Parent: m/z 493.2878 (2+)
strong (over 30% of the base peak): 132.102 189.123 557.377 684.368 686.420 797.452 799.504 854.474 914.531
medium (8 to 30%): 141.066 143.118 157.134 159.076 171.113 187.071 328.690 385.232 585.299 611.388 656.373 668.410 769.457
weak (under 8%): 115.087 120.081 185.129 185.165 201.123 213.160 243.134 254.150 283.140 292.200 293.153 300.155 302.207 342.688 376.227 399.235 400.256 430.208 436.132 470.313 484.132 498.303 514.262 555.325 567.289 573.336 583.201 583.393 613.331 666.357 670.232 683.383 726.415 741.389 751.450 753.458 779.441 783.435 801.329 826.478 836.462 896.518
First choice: ADLERVLGL - 0.99
PTMs: none | Monoisotopic mass: 984.5604 Da | Bond coverage: 8 of 8 | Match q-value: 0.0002
Assignments: {"y7": 799.50, "y6": 686.42, "b7": 797.45, "y2": 189.12, "b6": 684.37, "b8": 854.47, "y8": 914.53, "y1": 132.10, "y5": 557.38, "b5": 585.30, "a7": 769.46, "b2": 187.07, "a2": 159.08, "y6-H2O": 668.41, "a6": 656.37, "y2-H2O": 171.11, "y7++": 400.26, "y3": 302.21, "int(LERV)": 498.30, "b7-H2O": 779.44, "b8-H2O": 836.46, "b3": 300.16, "int(LER)": 399.24, "a8": 826.48, "b6-H2O": 666.36, "b6++": 342.69, "int(LE)": 243.13, "int(VL-CO)": 185.17, "y8-H2O": 896.52, "b5++": 293.15, "int(VL)": 213.16, "b5-H2O": 567.29, "int(DLER)": 514.26}

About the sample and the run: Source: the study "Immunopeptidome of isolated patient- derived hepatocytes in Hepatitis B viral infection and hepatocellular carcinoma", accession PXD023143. The analysed material came from Homo sapiens. Conditions of this sample: extract: HLA-I bound peptides (immunoprecipitation). No enzymatic digestion preceded the measurement of these peptides. Acquired on Orbitrap Fusion Lumos with HCD.